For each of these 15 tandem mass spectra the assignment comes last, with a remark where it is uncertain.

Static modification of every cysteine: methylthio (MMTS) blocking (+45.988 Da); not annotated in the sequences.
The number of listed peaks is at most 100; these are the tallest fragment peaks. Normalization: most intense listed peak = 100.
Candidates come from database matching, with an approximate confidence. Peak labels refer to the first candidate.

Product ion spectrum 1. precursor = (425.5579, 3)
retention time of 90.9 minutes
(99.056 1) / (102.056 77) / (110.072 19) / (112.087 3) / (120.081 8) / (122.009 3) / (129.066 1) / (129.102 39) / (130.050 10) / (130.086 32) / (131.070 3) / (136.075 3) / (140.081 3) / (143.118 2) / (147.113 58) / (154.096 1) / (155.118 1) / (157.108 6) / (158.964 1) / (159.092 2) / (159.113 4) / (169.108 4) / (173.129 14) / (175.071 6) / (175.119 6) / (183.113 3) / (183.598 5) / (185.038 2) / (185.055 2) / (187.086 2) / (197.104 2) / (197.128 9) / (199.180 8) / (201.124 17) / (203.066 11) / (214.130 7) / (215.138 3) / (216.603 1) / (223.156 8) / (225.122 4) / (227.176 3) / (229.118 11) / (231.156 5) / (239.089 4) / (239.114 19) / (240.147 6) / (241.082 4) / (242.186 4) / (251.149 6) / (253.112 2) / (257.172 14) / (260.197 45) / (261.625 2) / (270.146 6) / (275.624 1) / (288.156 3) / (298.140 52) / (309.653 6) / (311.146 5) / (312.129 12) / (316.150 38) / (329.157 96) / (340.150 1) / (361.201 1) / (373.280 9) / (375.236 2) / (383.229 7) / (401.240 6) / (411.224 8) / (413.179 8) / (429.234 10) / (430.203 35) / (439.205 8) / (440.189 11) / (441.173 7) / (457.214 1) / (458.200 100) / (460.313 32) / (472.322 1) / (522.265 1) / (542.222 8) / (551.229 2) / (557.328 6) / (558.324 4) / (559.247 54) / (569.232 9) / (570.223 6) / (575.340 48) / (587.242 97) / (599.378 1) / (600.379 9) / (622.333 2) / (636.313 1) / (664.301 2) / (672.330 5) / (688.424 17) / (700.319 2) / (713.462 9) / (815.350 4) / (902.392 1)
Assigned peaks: 147.113 is y1, 260.197 is y2, 373.280 is y3, 460.313 is y4, 575.340 is y5, 688.424 is y6, 214.130 is b2, 329.157 is b3, 458.200 is b4, 587.242 is b5, 815.350 is b7, 902.392 is b8, 129.102 is y1-H2O, 130.086 is y1-NH3, 242.186 is y2-H2O, 557.328 is y5-H2O, 522.265 is y9-H2O++, 197.104 is b2-NH3, 99.056 is b2-NH3++, 311.146 is b3-H2O, 312.129 is b3-NH3, 440.189 is b4-H2O, 441.173 is b4-NH3, 569.232 is b5-H2O, 430.203 is a4, 559.247 is a5, 173.129 is internal SL-CO, 175.071 is internal DS-CO, 183.113 is internal SL-H2O, 185.055 is internal DS-H2O, 199.180 is internal LI-CO, 201.124 is internal SL, 203.066 is internal DS, 227.176 is internal LI, 229.118 is internal LD, 298.140 is internal LDS-H2O, 316.150 is internal LDS, 429.234 is internal LDSL, 102.056 is immonium E, 112.087 is immonium R-NH3
Top hit: RGDEELDSLIK, 99%
Monoisotopic mass: 1273.6514 Da
Error: +0.4 ppm
Intensity explained: 78%
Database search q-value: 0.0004
Stretches of unproven order: R1-G2

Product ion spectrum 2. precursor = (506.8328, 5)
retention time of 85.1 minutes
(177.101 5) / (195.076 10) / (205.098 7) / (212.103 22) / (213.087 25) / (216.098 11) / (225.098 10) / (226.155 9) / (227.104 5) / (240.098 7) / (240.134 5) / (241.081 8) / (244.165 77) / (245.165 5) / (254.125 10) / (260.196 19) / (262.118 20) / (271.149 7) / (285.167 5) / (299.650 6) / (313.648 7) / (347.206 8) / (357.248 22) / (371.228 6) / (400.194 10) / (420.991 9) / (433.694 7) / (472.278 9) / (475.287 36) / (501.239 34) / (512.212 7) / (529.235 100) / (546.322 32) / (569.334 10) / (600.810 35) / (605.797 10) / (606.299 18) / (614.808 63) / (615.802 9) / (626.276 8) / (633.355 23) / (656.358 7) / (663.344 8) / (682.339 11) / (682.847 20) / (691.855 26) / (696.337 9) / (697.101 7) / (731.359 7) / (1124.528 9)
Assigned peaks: no ion series assigned
Top hit: unassigned

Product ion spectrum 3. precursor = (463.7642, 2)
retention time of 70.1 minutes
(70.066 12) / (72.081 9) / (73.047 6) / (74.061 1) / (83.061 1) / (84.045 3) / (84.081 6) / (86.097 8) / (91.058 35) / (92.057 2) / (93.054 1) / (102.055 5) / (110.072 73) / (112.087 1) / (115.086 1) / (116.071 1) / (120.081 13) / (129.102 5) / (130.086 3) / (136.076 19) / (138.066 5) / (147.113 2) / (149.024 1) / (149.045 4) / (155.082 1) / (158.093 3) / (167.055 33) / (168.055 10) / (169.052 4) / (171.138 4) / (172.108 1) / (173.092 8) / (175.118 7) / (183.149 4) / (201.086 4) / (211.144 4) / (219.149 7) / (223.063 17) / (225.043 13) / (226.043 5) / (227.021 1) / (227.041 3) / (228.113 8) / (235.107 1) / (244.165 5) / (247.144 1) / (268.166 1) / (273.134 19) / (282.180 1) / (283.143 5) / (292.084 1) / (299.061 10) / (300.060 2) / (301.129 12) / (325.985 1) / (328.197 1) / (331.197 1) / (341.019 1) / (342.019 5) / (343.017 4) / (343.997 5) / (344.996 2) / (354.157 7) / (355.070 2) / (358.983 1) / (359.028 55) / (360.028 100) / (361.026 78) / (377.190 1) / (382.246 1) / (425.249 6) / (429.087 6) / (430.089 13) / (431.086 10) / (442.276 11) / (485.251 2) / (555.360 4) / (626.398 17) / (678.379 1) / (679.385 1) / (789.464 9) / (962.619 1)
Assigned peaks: 175.118 is y1, 442.276 is y4, 555.360 is y5, 626.398 is y6, 789.464 is y7, 301.129 is b2, 485.251 is b4, 158.093 is y1-NH3, 328.197 is y3-NH3, 425.249 is y4-NH3, 354.157 is b3-H2O, 273.134 is a2, 268.166 is internal PLG, 282.180 is internal ALP, 70.066 is immonium P, 86.097 is immonium L/I, 110.072 is immonium H, 112.087 is immonium R-NH3, 136.076 is immonium Y
Top hit: HYALPLGR, 85%
Monoisotopic mass: 925.5134 Da
Error: +0.5 ppm
Intensity explained: 28%
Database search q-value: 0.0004
Source protein: Small ribosomal subunit protein eS8 (RPS8, P62241)
Protein positions: 116-123
Stretches of unproven order: P5-G7

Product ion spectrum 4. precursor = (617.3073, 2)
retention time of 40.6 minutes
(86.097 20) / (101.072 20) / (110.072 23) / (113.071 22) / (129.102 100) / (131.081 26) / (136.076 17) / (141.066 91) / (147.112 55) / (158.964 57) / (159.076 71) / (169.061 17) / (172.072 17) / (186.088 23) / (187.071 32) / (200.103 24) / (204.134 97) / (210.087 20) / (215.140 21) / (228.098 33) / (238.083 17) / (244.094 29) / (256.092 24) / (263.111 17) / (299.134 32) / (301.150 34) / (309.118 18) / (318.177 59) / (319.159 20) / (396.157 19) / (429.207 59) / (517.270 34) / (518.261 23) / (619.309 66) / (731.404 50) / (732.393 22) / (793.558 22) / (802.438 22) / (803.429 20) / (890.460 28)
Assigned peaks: 147.112 is y1, 204.134 is y2, 319.159 is y3, 518.261 is y5, 619.309 is y6, 732.393 is y7, 803.429 is y8, 890.460 is y9, 186.088 is b2, 129.102 is y1-H2O, 429.207 is y4-H2O, 301.150 is y6-H2O++, 169.061 is b2-NH3, 86.097 is immonium L/I, 101.072 is immonium Q
Top hit: ANGTSALTAQN[Deamidated]GK, 80%; or ANGTSALTAQ[Deamidated]NGK, 20%
The fragments leave the site open.
Source protein: Nucleolar and coiled-body phosphoprotein 1 (NOLC1, Q14978)
Protein positions: 546-558

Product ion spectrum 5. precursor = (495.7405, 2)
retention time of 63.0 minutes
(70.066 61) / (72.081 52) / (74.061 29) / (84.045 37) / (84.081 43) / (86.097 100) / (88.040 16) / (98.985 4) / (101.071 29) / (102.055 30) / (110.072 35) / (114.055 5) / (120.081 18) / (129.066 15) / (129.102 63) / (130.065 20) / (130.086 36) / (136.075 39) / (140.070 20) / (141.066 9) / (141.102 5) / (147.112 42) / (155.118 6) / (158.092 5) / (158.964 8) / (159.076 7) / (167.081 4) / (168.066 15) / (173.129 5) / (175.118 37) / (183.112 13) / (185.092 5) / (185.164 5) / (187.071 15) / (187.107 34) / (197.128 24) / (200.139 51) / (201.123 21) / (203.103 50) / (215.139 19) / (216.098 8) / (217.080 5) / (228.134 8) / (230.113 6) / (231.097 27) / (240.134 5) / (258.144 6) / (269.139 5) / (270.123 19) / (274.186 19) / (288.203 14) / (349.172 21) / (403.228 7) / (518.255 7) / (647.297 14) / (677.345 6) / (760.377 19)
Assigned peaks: 175.118 is y1, 274.186 is y2, 403.228 is y3, 518.255 is y4, 647.297 is y5, 760.377 is y6, 231.097 is b2, 158.092 is y1-NH3, 74.061 is a1, 203.103 is a2, 72.081 is immonium V, 84.045 is immonium E-H2O, 86.097 is immonium L/I, 88.040 is immonium D, 102.055 is immonium E
Top hit: TELEDEVR, 95%
Monoisotopic mass: 989.4666 Da
Error: -0.1 ppm
Intensity explained: 37%
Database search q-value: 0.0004
Source protein: WD repeat-containing protein 18 (WDR18, Q9BV38)
Protein positions: 403-410
Stretches of unproven order: T1-E2

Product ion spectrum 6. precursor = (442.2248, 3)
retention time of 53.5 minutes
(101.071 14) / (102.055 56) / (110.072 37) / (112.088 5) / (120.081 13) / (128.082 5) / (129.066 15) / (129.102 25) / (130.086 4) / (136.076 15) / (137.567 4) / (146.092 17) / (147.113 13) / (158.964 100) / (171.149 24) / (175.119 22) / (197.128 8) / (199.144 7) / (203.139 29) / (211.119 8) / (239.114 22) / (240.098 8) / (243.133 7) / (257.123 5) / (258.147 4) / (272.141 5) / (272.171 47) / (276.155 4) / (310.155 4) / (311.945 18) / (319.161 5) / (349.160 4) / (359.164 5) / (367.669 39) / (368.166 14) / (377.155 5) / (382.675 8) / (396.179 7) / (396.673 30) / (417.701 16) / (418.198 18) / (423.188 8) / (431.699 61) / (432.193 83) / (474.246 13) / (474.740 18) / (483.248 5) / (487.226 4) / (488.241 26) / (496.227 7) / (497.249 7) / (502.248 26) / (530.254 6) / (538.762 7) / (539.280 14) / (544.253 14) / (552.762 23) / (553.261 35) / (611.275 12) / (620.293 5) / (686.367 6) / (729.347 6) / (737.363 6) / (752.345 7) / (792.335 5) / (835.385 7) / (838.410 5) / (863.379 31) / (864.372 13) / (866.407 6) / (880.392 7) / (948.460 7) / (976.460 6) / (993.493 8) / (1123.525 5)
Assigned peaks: 203.139 is y2, 257.123 is b2, 319.161 is b5++, 752.345 is b6, 880.392 is b8, 993.493 is b9, 497.249 is b9++, 239.114 is b2-H2O, 240.098 is b2-NH3, 377.155 is b3-NH3, 620.293 is b5-NH3, 310.155 is b5-H2O++, 367.669 is b6-H2O++, 368.166 is b6-NH3++, 792.335 is b7-NH3, 396.179 is b7-H2O++, 396.673 is b7-NH3++, 863.379 is b8-NH3, 431.699 is b8-H2O++, 432.193 is b8-NH3++, 976.460 is b9-NH3, 488.241 is b9-H2O++, 552.762 is b10-H2O++, 553.261 is b10-NH3++, 101.071 is a1, 129.066 is internal GA, 243.133 is internal LE, 359.164 is internal SRD, 496.227 is internal HSRD, 102.055 is immonium E, 110.072 is immonium H, 112.088 is immonium R-NH3
Top hit: QQHSRDGALELA, 99%
Monoisotopic mass: 1323.6531 Da
Error: -0.4 ppm
Intensity explained: 52%
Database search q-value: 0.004
Source protein: Complement C3 (C3, Q2UVX4)
Protein positions: 734-745
Stretches of unproven order: H3-R5, G7-A8, L11-A12

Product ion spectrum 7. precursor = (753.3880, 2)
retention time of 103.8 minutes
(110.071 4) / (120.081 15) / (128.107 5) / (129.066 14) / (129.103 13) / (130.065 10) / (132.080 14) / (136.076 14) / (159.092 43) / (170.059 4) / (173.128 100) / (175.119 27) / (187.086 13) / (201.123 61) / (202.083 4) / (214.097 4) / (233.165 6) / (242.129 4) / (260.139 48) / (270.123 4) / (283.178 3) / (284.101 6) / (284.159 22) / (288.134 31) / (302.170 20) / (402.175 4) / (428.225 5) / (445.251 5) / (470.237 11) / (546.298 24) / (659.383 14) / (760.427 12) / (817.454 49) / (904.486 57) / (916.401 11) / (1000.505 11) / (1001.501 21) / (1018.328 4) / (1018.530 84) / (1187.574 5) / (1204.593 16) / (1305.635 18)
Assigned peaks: 175.119 is y1, 445.251 is y4, 546.298 is y5, 659.383 is y6, 760.427 is y7, 817.454 is y8, 904.486 is y9, 1018.530 is y10, 1204.593 is y11, 1305.635 is y12, 201.123 is b2, 302.170 is b3, 428.225 is y4-NH3, 1000.505 is y10-H2O, 1001.501 is y10-NH3, 1187.574 is y11-NH3, 284.159 is b3-H2O, 470.237 is b4-H2O, 173.128 is a2, 202.083 is internal NS, 260.139 is internal TW-CO, 270.123 is internal TW-H2O, 288.134 is internal TW, 402.175 is internal TWN, 159.092 is immonium W
Top hit: TVTWNSGTLTNGVR, 99%
Monoisotopic mass: 1504.7634 Da
Error: -1.3 ppm
Intensity explained: 83%
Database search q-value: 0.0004
Stretches of unproven order: T1-V2, N11-V13

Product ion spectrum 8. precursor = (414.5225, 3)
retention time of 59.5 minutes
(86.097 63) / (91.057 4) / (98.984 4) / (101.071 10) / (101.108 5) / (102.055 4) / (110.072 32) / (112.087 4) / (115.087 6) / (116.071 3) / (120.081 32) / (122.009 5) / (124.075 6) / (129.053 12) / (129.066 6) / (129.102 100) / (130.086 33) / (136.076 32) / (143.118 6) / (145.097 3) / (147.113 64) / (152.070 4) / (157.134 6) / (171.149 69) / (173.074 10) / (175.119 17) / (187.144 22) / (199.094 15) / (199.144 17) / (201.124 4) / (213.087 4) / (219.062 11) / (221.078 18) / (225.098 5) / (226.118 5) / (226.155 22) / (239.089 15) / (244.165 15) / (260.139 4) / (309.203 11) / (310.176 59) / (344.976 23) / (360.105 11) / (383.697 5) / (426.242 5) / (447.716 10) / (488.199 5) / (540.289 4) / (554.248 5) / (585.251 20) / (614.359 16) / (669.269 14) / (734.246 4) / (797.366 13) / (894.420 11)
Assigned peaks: 147.113 is y1, 310.176 is y2, 554.248 is y4, 669.269 is y5, 797.366 is y6, 894.420 is y7, 447.716 is y7++, 199.144 is b2, 129.102 is y1-H2O, 130.086 is y1-NH3, 171.149 is a2, 360.105 is internal DED, 488.199 is internal KDED, 585.251 is internal PKDED, 101.108 is immonium K, 102.055 is immonium E, 136.076 is immonium Y
Top hit: VVCPKDEDYK, 99%
Monoisotopic mass: 1240.5468 Da
Error: -0.9 ppm
Intensity explained: 51%
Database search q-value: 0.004
Source protein: Heterogeneous nuclear ribonucleoprotein U (HNRNPU, Q00839)
Protein positions: 605-614
Stretches of unproven order: E7-D8

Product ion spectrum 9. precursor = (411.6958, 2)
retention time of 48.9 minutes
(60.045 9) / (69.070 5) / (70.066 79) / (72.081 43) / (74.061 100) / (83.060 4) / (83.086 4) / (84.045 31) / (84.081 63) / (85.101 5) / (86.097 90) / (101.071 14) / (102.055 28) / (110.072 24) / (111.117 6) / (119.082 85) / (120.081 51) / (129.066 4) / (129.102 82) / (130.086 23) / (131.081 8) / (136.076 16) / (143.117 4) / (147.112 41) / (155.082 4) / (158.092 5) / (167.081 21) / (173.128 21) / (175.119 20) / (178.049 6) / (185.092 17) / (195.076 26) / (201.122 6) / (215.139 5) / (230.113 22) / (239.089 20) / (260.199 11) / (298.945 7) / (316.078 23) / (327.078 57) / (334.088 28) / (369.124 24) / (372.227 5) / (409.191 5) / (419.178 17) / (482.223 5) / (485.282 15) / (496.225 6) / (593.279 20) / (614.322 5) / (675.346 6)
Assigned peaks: 147.112 is y1, 260.199 is y2, 409.191 is y3, 496.225 is y4, 593.279 is y5, 230.113 is b2, 129.102 is y1-H2O, 130.086 is y1-NH3, 74.061 is a1, 316.078 is internal PSC-H2O, 334.088 is internal PSC, 60.045 is immonium S, 70.066 is immonium P, 84.045 is immonium Q-NH3, 84.081 is immonium K-NH3, 86.097 is immonium L/I, 101.071 is immonium Q
Top hit: TQPSCIK, 85%
Monoisotopic mass: 821.3775 Da
Error: -0.6 ppm
Intensity explained: 53%
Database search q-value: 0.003
Source protein: Mediator of DNA damage checkpoint protein 1 (MDC1, Q14676)
Protein positions: 1716-1722
Stretches of unproven order: T1-Q2

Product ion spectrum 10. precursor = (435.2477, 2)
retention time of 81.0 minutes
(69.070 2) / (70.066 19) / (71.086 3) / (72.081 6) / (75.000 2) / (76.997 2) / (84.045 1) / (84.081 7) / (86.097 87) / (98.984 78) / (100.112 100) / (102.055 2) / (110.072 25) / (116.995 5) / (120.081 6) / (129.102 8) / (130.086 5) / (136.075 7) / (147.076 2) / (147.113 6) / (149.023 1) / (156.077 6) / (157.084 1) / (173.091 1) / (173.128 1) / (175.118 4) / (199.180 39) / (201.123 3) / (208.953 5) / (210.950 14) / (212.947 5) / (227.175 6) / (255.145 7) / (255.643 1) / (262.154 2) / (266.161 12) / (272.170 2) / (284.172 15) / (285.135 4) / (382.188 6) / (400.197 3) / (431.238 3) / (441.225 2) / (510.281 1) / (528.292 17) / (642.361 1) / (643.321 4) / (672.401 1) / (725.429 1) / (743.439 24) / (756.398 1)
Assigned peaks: 147.113 is y1, 284.172 is y2, 431.238 is y3, 528.292 is y4, 643.321 is y5, 756.398 is y6, 227.175 is b2, 129.102 is y1-H2O, 130.086 is y1-NH3, 266.161 is y2-H2O, 510.281 is y4-H2O, 199.180 is a2, 285.135 is internal FH, 382.188 is internal PFH, 70.066 is immonium P, 84.081 is immonium K-NH3, 86.097 is immonium L/I, 110.072 is immonium H, 120.081 is immonium F
Top hit: LIDPFHK, 95%
Monoisotopic mass: 868.4807 Da
Error: +0.2 ppm
Intensity explained: 48%
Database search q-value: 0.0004
Source protein: Large ribosomal subunit protein eL15 (RPL15, P61313)
Protein positions: 134-140
Stretches of unproven order: none

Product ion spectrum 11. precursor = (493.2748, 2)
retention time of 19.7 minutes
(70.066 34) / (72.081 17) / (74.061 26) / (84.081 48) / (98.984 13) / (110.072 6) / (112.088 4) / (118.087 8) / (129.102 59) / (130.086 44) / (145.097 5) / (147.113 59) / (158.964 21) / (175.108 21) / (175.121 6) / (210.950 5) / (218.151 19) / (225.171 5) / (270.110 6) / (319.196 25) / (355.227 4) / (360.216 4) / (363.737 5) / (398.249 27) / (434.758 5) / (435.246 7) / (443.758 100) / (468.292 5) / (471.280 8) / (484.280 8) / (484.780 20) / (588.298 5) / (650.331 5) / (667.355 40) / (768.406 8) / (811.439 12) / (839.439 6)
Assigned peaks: 147.113 is y1, 218.151 is y2, 319.196 is y3, 588.298 is y6, 398.249 is b3, 667.355 is b6, 768.406 is b7, 839.439 is b8, 129.102 is y1-H2O, 130.086 is y1-NH3, 811.439 is y8-H2O, 650.331 is b6-NH3, 270.110 is internal PGD, 70.066 is immonium P, 74.061 is immonium T, 84.081 is immonium K-NH3, 112.088 is immonium R-NH3
Top hit: RLQPGDTAK, 98%
Monoisotopic mass: 984.5352 Da
Error: -0.2 ppm
Intensity explained: 61%
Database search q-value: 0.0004
Source protein: Pre-mRNA-processing factor 6 (PRPF6, O94906)
Protein positions: 351-359
Stretches of unproven order: R1-Q3, P4-D6

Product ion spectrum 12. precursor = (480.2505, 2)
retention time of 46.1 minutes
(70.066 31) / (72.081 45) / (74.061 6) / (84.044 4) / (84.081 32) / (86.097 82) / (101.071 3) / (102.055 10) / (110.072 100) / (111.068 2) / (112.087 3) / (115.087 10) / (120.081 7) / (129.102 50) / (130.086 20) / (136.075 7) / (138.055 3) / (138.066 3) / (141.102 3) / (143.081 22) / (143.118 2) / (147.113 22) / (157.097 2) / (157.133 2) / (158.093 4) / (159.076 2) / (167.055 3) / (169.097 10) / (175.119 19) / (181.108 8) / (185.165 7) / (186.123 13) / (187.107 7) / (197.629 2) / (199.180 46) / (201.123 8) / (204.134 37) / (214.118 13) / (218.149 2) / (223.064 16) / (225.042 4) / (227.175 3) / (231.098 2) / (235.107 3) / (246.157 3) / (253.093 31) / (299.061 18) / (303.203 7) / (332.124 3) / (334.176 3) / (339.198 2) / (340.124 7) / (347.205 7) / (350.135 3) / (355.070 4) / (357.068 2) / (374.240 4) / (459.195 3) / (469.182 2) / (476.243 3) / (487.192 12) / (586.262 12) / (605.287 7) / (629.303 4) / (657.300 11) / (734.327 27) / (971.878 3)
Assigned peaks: 147.113 is y1, 204.134 is y2, 303.203 is y3, 374.240 is y4, 253.093 is b2, 340.124 is b3, 487.192 is b4, 586.262 is b5, 657.300 is b6, 129.102 is y1-H2O, 130.086 is y1-NH3, 186.123 is y2-H2O, 187.107 is y2-NH3, 469.182 is b4-H2O, 459.195 is a4, 629.303 is a6, 332.124 is internal DSF-H2O, 334.176 is internal SFV, 350.135 is internal DSF, 72.081 is immonium V, 84.081 is immonium K-NH3, 110.072 is immonium H, 120.081 is immonium F
Top hit: HDSFVAVGK, 99%
Monoisotopic mass: 958.4872 Da
Error: -0.8 ppm
Intensity explained: 51%
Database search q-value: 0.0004
Source protein: Telomere-associated protein RIF1 (RIF1, Q5UIP0)
Protein positions: 483-491
Stretches of unproven order: H1-D2

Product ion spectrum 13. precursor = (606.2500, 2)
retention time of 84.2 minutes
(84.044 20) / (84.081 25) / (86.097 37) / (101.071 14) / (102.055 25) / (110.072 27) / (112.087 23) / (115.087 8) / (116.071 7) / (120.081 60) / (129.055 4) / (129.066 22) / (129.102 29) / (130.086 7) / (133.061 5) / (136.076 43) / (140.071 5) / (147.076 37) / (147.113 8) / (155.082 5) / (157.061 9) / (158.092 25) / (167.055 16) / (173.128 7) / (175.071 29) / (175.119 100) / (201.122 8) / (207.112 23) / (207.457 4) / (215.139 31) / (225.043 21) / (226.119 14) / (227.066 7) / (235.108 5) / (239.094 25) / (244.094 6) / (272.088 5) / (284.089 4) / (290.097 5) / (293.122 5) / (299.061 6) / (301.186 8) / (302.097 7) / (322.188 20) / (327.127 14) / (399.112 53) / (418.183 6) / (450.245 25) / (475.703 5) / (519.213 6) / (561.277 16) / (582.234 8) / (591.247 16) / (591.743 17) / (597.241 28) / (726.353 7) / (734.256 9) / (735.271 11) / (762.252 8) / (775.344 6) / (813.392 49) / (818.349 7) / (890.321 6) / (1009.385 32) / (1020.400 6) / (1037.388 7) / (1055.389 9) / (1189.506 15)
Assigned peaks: 175.119 is y1, 322.188 is y2, 450.245 is y3, 726.353 is y5, 813.392 is y6, 475.703 is y7++, 519.213 is y8++, 175.071 is b2, 399.112 is b4, 762.252 is b7, 890.321 is b8, 1037.388 is b9, 158.092 is y1-NH3, 561.277 is y4-H2O, 1020.400 is y8-NH3, 157.061 is b2-H2O, 244.094 is b3-H2O, 147.076 is a2, 734.256 is a7, 1009.385 is a9, 597.241 is p-H2O++, 207.112 is internal SF-CO, 235.108 is internal SF, 84.044 is immonium E-H2O, 101.071 is immonium Q, 102.055 is immonium E, 112.087 is immonium R-NH3, 120.081 is immonium F
Top hit: SSSDSFEQFR with a sodium ion in place of a proton (+21.982 Da) (unlocalised), 90%
Source protein: Bromodomain-containing protein 4 (BRD4, O60885)
Protein positions: 1219-1228

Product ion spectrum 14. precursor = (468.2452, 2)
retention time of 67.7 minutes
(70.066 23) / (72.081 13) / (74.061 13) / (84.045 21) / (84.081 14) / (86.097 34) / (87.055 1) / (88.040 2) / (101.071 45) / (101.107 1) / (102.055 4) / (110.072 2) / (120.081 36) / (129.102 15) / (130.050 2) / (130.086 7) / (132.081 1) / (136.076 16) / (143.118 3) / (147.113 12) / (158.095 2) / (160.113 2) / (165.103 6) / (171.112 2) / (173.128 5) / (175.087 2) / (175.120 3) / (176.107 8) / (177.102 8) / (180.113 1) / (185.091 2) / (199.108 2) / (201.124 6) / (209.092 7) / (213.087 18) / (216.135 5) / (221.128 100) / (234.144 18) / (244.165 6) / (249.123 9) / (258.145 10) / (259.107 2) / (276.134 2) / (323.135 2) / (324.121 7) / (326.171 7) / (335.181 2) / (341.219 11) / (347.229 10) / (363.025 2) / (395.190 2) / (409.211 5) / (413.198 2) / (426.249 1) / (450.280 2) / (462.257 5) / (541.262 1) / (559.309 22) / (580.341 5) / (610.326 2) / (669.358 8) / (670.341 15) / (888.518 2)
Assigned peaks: 147.113 is y1, 234.144 is y2, 347.229 is y3, 462.257 is y4, 559.309 is y5, 249.123 is b2, 129.102 is y1-H2O, 130.086 is y1-NH3, 216.135 is y2-H2O, 669.358 is y6-H2O, 670.341 is y6-NH3, 335.181 is y6-H2O++, 409.211 is y7-NH3++, 74.061 is a1, 221.128 is a2, 173.128 is internal LS-CO, 185.091 is internal PD-CO, 201.124 is internal LS, 213.087 is internal PD, 276.134 is internal FQ, 326.171 is internal PDL, 70.066 is immonium P, 84.045 is immonium Q-NH3, 84.081 is immonium K-NH3, 86.097 is immonium L/I, 88.040 is immonium D, 101.071 is immonium Q, 101.107 is immonium K, 120.081 is immonium F
Top hit: TFQPDLSK, 99%
Monoisotopic mass: 934.4760 Da
Error: -0.2 ppm
Intensity explained: 77%
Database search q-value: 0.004
Stretches of unproven order: T1-F2

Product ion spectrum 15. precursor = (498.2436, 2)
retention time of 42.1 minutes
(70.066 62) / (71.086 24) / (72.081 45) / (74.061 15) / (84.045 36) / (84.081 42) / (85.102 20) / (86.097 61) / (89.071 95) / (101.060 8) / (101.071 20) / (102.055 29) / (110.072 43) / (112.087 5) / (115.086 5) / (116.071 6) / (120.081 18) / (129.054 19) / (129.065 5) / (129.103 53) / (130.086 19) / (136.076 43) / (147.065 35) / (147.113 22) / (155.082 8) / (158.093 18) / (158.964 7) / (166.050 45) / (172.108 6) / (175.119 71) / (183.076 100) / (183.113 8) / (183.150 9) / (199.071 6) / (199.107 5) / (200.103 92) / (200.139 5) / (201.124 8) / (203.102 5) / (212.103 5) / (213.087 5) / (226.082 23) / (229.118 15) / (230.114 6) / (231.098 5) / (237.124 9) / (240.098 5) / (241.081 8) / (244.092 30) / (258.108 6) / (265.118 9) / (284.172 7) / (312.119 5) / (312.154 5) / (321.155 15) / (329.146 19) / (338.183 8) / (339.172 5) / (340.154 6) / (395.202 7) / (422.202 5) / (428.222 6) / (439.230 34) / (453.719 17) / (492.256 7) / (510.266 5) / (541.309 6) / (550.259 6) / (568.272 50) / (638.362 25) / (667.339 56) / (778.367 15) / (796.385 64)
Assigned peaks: 175.119 is y1, 338.183 is y2, 439.230 is y3, 568.272 is y4, 667.339 is y5, 796.385 is y6, 200.103 is b2, 329.146 is b3, 158.093 is y1-NH3, 321.155 is y2-NH3, 422.202 is y3-NH3, 550.259 is y4-H2O, 778.367 is y6-H2O, 453.719 is y7-H2O++, 183.076 is b2-NH3, 312.119 is b3-NH3, 172.108 is a2, 201.124 is internal EV-CO, 203.102 is internal ET-CO, 213.087 is internal ET-H2O, 229.118 is internal EV, 230.114 is internal QE-CO, 231.098 is internal ET, 237.124 is internal TY-CO, 240.098 is internal QE-H2O, 258.108 is internal QE, 265.118 is internal TY, 72.081 is immonium V, 74.061 is immonium T, 84.045 is immonium E-H2O, 101.071 is immonium Q, 102.055 is immonium E, 112.087 is immonium R-NH3, 136.076 is immonium Y
Top hit: AQEVETYR, 99%
Monoisotopic mass: 994.4720 Da
Error: +0.7 ppm
Intensity explained: 52%
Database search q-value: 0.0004
Source protein: Probable ATP-dependent RNA helicase DDX5 (DDX5, P17844)
Protein positions: 70-77
Stretches of unproven order: A1-Q2

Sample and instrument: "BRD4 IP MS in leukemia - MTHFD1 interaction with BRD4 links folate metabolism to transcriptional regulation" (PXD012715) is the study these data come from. Taxonomy: Homo sapiens. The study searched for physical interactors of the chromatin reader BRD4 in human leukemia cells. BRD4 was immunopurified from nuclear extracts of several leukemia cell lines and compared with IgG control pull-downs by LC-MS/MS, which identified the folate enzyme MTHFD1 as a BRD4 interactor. The sample: material: nuclear extract of leukemia cells; treatment: anti-BRD4 pull-down; extract: BRD4 immunopurification, on-bead digest. Proteolytic enzyme: trypsin. The instrument was Q Exactive, and the fragmentation method was HCD.